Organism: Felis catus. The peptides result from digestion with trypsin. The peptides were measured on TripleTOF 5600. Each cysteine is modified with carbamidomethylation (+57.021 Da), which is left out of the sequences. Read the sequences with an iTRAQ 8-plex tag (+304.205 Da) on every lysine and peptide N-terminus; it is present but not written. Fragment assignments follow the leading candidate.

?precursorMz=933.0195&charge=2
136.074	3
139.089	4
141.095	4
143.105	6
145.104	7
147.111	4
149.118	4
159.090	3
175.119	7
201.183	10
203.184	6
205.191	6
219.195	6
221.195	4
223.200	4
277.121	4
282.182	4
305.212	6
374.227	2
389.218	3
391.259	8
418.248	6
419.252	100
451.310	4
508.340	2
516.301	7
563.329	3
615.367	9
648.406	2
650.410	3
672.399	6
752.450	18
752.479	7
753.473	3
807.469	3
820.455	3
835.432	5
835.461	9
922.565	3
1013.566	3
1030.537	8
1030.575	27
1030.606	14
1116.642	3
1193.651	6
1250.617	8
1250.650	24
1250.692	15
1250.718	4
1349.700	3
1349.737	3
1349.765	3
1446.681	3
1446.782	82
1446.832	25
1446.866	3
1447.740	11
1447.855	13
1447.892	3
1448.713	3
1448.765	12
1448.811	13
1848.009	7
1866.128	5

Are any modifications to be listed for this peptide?
None to report.

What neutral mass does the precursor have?
Result 1864.024 Da; calc: (m/z − 1.00728) × 2.

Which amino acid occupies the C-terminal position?
Residue: arginine (R).

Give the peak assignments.
175.119 is y1 +R, 563.329 is y4 +QFL, 820.455 is y6 +AW, 1030.575 is y8 +PL, 1193.651 is y9 +Y, 1250.650 is y10 +G, 1349.737 is y11 +V, 1446.782 is y12 +P, 419.252 is b1 +N, 516.301 is b2 +P, 615.367 is b3 +V, 672.399 is b4 +G, 835.461 is b5 +Y, 1116.642 is b8 +PLA, 418.248 is y3-NH3, 1013.566 is y8-NH3, 391.259 is a1, 807.469 is a5, 282.182 is PLA internal, 389.218 is QFL internal, 136.074 is Imm-Y, 159.090 is Imm-W, 305.212 is cleaved tag

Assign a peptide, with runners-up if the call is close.
1. NPVGYPLAWQFLR | firm, 99%